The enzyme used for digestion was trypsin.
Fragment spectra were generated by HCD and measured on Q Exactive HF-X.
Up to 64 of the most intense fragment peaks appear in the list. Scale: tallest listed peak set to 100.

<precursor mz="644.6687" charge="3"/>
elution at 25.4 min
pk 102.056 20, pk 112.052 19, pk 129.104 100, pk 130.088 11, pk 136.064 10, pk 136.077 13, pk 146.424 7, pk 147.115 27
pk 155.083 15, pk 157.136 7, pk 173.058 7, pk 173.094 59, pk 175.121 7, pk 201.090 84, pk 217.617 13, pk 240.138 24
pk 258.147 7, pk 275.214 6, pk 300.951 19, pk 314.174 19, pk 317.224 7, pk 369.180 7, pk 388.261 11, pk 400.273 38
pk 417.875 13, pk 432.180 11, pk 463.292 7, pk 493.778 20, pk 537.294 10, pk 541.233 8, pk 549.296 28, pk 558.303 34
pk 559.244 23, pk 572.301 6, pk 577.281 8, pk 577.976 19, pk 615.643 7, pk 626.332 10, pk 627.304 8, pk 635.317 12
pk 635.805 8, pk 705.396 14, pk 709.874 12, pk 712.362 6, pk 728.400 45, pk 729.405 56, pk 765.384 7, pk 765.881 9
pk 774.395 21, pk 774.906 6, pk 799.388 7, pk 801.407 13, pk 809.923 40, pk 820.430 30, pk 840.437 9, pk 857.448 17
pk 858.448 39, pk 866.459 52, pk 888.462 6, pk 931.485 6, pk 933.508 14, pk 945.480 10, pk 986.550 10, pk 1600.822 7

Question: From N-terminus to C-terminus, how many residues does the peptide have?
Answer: 17 amino acid residues.

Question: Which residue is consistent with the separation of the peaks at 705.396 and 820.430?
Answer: The gap comes to 115.034. The residue that fits is aspartate (D), residue mass 115.027.

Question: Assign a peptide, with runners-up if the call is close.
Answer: AELAEKDNQLDNQSTKK
Posterior probability: 99%
Alternative assignments: none

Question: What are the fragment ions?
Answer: 147.115 = y(1), 275.214 = y(2), 463.292 = y(4), 705.396 = y(6), 820.430 = y(7), 933.508 = y(8), 709.874 = y(12)++, 774.395 = y(13)++, 809.923 = y(14)++, 866.459 = y(15)++, 577.976 = y(15)+++, 201.090 = b(2), 314.174 = b(3), 129.104 = y(1)-H2O, 130.088 = y(1)-NH3, 765.384 = y(13)-H2O++, 765.881 = y(13)-NH3++, 1600.822 = y(14)-H2O, 801.407 = y(14)-NH3++, 857.448 = y(15)-H2O++, 173.094 = a(2), 102.056 = immonium E